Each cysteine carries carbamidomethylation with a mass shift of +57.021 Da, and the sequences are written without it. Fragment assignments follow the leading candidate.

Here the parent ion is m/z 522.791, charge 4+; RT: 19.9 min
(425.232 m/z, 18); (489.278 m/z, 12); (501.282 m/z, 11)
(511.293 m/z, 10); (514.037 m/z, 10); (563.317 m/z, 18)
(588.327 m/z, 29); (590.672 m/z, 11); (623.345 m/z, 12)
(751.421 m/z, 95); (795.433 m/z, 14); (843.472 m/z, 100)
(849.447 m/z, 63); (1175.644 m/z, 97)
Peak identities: [(623.35, "y5"), (849.45, "y7"), (425.23, "y7++"), (489.28, "y8++"), (1175.64, "y10"), (588.33, "y10++"), (751.42, "y13++"), (501.28, "y13+++"), (843.47, "y15++")]
Suggested sequence: VTTTPSPTKPTKPETFISR (prob. 0.90)
Elemental formula: C93H154N24O30 | Monoisotopic mass: 2087.1263 Da | Share of listed intensity explained: 88% | Backbone bonds with an ion: 6 of 18 | Precursor neutral mass: 2087.135 Da | Cleavage: one end was not made by the enzyme

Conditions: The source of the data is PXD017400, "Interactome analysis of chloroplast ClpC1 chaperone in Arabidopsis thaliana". Biological source: Arabidopsis thaliana. Experimental condition: material: rosette leaf, StrepTactin affinity eluate. Protease for the digest: trypsin. The data come from Q Exactive.